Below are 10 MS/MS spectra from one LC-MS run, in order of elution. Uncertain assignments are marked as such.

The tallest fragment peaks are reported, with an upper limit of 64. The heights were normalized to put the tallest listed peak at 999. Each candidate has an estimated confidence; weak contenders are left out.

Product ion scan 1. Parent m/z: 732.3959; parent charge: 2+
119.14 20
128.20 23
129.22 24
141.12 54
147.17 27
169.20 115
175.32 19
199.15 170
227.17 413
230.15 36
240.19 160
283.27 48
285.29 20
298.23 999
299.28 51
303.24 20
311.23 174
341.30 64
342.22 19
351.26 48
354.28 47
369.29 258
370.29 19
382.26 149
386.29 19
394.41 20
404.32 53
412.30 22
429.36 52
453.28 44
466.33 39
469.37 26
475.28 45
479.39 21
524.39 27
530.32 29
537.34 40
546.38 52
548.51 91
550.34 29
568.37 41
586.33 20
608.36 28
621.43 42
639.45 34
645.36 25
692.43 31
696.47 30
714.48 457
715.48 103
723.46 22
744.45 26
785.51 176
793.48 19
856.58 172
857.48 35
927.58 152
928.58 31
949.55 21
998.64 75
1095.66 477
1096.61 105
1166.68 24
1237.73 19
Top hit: (+26.02)-AEAAPAAAAPAAATGVK
Conf.: high
Matched peaks:
ion	m/z
y1-18	129.22
y1	147.17
a2	199.15
b2	227.17
y3-18	285.29
b3	298.23
y3	303.24
a4	341.30
b4-18	351.26
b4	369.29
b4 iso1	370.29
y4-18	386.29
y4	404.32
b5	466.33
y5	475.28
b6	537.34
y6	546.38
y13^2	548.51
b7	608.36
y8-18	696.47
y8	714.48
y8 iso1	715.48
parent-18^2	723.46
y9	785.51
y10	856.58
y10 iso1	857.48
y11	927.58
y11 iso1	928.58
y12	998.64
y13	1095.66
y13 iso1	1096.61
y14	1166.68
y15	1237.73

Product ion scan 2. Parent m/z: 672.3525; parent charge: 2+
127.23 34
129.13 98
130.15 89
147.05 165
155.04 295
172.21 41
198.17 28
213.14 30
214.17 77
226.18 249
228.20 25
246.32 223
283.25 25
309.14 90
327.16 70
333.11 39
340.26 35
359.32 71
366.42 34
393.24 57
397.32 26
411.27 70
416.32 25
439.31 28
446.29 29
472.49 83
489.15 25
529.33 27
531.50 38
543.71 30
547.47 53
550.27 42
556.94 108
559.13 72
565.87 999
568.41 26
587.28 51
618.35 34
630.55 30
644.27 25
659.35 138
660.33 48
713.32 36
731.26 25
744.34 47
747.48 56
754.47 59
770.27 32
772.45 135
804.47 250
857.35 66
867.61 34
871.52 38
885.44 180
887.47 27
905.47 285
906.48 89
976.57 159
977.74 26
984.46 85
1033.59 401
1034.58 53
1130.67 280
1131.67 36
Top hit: GGVPGATGC(+57.02)DLIVK
Conf.: very high
Matched peaks:
ion	m/z
y1-18	129.13
y1	147.05
b3	214.17
y2-18	228.20
y2	246.32
a4	283.25
a5	340.26
y3	359.32
a6	411.27
b6	439.31
y4	472.49
y11-18^2	556.94
y11^2	565.87
y5	587.28
y6	747.48
y7	804.47
y8-18	887.47
y8	905.47
y8 iso1	906.48
y9	976.57
y9 iso1	977.74
y10	1033.59
y10 iso1	1034.58
y11	1130.67
y11 iso1	1131.67

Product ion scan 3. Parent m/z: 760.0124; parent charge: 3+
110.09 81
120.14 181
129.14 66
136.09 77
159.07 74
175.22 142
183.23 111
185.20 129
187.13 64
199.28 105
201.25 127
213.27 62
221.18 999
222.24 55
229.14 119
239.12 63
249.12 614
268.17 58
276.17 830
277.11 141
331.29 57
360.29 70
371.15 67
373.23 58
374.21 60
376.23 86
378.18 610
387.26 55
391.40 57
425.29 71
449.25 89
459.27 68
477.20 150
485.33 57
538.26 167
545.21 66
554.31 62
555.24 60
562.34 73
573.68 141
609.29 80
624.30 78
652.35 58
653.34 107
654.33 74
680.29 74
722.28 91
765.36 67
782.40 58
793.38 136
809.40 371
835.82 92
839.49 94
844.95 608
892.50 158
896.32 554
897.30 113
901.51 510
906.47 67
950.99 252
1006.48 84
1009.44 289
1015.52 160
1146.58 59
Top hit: TFEVLATN(-17.03)GDTHLGGEDFDTR
Conf.: moderate
Matched peaks:
ion	m/z
imm(H)	110.09
imm(F)	120.14
y1	175.22
a2	221.18
b2	249.12
y2	276.17
y3-18	373.23
y3-17	374.21
b3	378.18
b4-18	459.27
b4	477.20
y4	538.26
a5	562.34
y10^2	573.68
y11^2	624.30
y5	653.34
y6-17	765.36
y6	782.40
y15^2	809.40
y16-18^2	835.82
y7	839.49
y16^2	844.95
y17-18^2	892.50
y8	896.32
y8 iso1	897.30
y17^2	901.51
y18^2	950.99
y19-18^2	1006.48
y9	1009.44
y19^2	1015.52
y10	1146.58

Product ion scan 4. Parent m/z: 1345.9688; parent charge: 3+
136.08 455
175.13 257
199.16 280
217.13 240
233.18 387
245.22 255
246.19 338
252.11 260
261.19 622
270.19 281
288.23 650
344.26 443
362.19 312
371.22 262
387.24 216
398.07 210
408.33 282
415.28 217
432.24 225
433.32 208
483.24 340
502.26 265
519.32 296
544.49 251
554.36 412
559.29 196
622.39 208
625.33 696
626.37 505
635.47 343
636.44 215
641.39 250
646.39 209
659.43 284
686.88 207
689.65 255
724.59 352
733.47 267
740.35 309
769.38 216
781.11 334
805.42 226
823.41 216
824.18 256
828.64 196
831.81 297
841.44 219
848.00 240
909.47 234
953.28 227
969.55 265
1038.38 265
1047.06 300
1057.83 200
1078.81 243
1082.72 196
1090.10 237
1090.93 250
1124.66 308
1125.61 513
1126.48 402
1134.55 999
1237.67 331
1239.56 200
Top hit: YPTAGSSSASEAQPFYVNSPYGITLAHNGNLTN(+0.98)AHELR
Conf.: high
Matched peaks:
ion	m/z
imm(Y)	136.08
y1	175.13
a2	233.18
b2	261.19
y2-18	270.19
y2	288.23
b3	362.19
b4-18	415.28
y4	554.36
b6-18	559.29
y5	625.33
b7-18	646.39
y13^2	724.59
y6	740.35
y14^2	781.11
y7-18	823.41
y7	841.44
b10	909.47
b11	1038.38
y20^2	1090.10
y10	1125.61
y10 iso1	1126.48
b13	1237.67
y11	1239.56

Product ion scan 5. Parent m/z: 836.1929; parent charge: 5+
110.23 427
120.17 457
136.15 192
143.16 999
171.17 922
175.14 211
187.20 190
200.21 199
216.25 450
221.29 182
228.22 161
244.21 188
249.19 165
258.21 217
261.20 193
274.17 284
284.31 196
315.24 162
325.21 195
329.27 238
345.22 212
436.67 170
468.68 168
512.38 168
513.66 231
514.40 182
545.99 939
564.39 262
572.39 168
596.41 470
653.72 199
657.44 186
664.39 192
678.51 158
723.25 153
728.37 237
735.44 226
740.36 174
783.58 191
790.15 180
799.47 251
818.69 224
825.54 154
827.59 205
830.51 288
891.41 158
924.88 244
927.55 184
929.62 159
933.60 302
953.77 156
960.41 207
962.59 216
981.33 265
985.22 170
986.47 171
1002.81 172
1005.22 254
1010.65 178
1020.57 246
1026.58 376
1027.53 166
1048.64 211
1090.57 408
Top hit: VASGEAGGITQHIGAYHVETDN(+0.98)GMITFLDTPGHAAFTSM(+15.99)R
Conf.: low
Matched peaks:
ion	m/z
imm(H)	110.23
imm(F)	120.17
imm(Y)	136.15
a2	143.16
b2	171.17
y1	175.14
b3	258.21
b4	315.24
y5^2	329.27
y10^2	545.99
b7	572.39
y11^2	596.41
y5	657.44
y6	728.37
y7	799.47
b17^2 or b10-18	825.54
y18^2	985.22
y27^3	986.47
y10	1090.57

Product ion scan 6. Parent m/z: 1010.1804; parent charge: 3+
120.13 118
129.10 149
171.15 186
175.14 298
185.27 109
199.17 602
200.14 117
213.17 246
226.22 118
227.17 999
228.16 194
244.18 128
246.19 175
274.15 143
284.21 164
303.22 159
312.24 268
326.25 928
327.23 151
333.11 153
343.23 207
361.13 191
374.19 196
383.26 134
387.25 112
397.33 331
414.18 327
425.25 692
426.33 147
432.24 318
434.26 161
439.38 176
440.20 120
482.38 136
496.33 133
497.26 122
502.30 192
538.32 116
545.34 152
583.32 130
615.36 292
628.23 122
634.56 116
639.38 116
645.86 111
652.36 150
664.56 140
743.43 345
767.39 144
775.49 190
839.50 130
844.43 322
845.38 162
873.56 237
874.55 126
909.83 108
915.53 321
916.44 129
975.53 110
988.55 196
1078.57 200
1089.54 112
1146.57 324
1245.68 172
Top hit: LLVVIGPC(+57.02)SIHDLNAAM(+15.99)EYATQLQAQR picked at isotope +1
Conf.: moderate
Could also be: LLVVIGPC(+57.02)SIHDLN(+0.98)AAM(+15.99)EYATQLQAQR, very low
Either deamidation, or the instrument picked a heavier isotope.
Matched peaks, assuming the first:
ion	m/z
y1	175.14
a2	199.17
b2	227.17
y2	303.22
b3	326.25
y3	374.19
a4	397.33
b4	425.25
b4 iso1	426.33
y4	502.30
b5	538.32
y5	615.36
y6	743.43
y7	844.43
y7 iso1	845.38
y8	915.53
y8 iso1	916.44
b18^2	975.53
y17^2	988.55
y9	1078.57
y22^2	1245.68

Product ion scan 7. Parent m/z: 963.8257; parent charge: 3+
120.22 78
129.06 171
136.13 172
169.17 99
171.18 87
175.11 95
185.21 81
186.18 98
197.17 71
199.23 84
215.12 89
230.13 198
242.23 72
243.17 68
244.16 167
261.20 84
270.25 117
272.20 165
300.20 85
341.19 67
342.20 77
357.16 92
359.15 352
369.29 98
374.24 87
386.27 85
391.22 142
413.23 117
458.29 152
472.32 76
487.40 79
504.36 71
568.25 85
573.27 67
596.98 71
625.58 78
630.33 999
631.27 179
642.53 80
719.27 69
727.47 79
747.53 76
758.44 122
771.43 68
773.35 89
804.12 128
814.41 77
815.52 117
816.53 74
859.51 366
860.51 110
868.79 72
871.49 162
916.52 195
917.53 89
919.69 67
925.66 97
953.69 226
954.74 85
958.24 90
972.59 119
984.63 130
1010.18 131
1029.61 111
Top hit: DNEVDK(+57.02)ILGLEIGADDYITKPFNPR
Conf.: moderate
Matched peaks:
ion	m/z
imm(F)	120.22
imm(Y)	136.13
y1	175.11
b2	230.13
y2	272.20
b3-18	341.19
b3-17	342.20
b3	359.15
y3	386.27
b4	458.29
b5	573.27
y5	630.33
y5 iso1	631.27
b11^2	642.53
b13^2	727.47
y13^2	747.53
y6	758.44
y20^3	773.35
y14^2	804.12
y7	859.51
y7 iso1	860.51
b7	871.49
y17^2	953.69
y8	972.59
b8	984.63
y18^2	1010.18

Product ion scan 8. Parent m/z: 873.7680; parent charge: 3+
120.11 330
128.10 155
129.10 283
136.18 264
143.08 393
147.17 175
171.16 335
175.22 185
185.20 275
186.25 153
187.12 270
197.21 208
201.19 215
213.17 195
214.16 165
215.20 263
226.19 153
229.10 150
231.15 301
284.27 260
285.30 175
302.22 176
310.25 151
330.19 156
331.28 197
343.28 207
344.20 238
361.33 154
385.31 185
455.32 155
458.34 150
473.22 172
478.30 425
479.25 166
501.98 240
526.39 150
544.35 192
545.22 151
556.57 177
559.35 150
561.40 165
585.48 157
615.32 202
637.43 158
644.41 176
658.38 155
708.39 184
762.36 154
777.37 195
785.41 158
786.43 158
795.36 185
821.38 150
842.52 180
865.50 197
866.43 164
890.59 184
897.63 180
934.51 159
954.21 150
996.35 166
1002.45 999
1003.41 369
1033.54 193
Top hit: GLLTEAELDDIFSPQNLM(+15.99)HPAYK picked at isotope +1
Conf.: moderate
Matched peaks:
ion	m/z
imm(F)	120.11
y1-18	129.10
imm(Y)	136.18
a2	143.08
y1	147.17
b2	171.16
b3	284.27
y2	310.25
b4	385.31
y4	478.30
y4 iso1	479.25
b6	585.48
y5	615.32
y6	762.36
b18^2	1002.45

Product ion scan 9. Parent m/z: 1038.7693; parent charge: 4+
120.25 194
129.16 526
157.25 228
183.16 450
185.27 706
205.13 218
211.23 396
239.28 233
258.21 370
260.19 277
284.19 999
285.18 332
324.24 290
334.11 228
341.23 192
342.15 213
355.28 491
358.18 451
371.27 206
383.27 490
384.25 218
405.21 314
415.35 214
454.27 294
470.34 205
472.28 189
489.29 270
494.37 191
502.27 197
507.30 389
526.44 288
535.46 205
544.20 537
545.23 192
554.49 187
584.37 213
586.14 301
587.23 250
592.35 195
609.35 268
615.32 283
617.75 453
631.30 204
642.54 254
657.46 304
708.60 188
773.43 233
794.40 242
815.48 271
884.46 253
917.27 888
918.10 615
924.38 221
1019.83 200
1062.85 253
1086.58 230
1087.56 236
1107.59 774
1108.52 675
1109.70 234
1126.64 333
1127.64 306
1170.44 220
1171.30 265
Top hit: LAVVSTANQDSPLM(+15.99)GEAISGASGFPILGLDVW(+15.99)EHAYYLK
Conf.: very low
Matched peaks:
ion	m/z
imm(F)	120.25
y1-18	129.16
a2	157.25
b2	185.27
y2	260.19
b3	284.19
b4	383.27
y3-18	405.21
b5	470.34
y4	586.14
b7	642.54
y5	657.46
y6	794.40
b9	884.46
y15^2	917.27
b11	1086.58
y20^2	1126.64
y21^2	1170.44

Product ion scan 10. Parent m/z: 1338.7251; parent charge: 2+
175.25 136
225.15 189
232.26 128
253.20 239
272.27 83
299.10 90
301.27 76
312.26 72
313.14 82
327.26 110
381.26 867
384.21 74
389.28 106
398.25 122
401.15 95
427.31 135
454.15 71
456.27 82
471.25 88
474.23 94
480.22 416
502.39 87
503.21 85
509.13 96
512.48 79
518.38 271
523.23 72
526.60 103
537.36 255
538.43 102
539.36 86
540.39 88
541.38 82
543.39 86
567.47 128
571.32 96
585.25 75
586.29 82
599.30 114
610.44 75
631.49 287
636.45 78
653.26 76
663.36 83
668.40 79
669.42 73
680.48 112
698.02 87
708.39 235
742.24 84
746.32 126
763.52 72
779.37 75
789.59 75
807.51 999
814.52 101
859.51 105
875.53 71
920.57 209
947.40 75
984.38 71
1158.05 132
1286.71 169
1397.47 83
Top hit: (+26.02)-LLQVGGNVLLLDEPTNDLDIETLR
Conf.: high
Matched peaks:
ion	m/z
y1	175.25
a2	225.15
b2	253.20
b3	381.26
y3	389.28
b4	480.22
y4	518.38
b5	537.36
b5 iso1	538.43
y5	631.49
a7	680.48
b7	708.39
y6	746.32
a8	779.37
b8-18	789.59
b8	807.51
y7	859.51
b9	920.57
y11	1286.71

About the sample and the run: Conditions of this sample: organism: Salmonella enterica serovar Typhimurium; material: cells; medium: M9CA medium with glucose. Digestion was done with trypsin. Mass spectrometer: Orbitrap Fusion Lumos. Fragment m/z values are accurate only to about 0.5.